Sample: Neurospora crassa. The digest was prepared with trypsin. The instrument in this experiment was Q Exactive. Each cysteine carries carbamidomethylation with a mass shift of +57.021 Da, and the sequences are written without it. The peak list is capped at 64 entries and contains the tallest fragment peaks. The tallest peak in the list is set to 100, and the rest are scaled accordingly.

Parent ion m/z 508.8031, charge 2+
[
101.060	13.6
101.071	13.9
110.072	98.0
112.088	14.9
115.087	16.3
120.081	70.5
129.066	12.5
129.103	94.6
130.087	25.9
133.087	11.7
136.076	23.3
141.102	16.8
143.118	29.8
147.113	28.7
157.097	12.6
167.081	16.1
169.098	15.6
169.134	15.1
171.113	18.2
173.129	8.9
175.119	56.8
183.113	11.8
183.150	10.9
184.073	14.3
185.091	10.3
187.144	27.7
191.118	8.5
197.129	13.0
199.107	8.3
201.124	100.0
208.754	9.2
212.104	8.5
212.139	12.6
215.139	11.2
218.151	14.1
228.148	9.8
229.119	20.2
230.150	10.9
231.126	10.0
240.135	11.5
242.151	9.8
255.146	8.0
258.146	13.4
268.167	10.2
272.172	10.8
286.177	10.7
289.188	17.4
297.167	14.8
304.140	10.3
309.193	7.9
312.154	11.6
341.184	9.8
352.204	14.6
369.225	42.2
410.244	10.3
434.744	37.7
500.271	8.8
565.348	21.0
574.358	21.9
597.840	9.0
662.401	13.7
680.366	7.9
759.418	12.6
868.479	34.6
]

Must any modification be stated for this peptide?
None.

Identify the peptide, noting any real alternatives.
DLTIATIAAK
P(correct): 99%
Competing matches: none close

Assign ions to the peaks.
201.124 a2, 129.103 y1-H2O, 147.113 y1, 130.087 y1-NH3, 574.358 y6, 229.119 b2, 289.188 y3, 218.151 y2, 312.154 b3-H2O

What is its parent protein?
Bifunctional purine biosynthesis protein (ad-5, Q7SDI1), residues 418 to 427.

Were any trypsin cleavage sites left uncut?
Zero missed sites.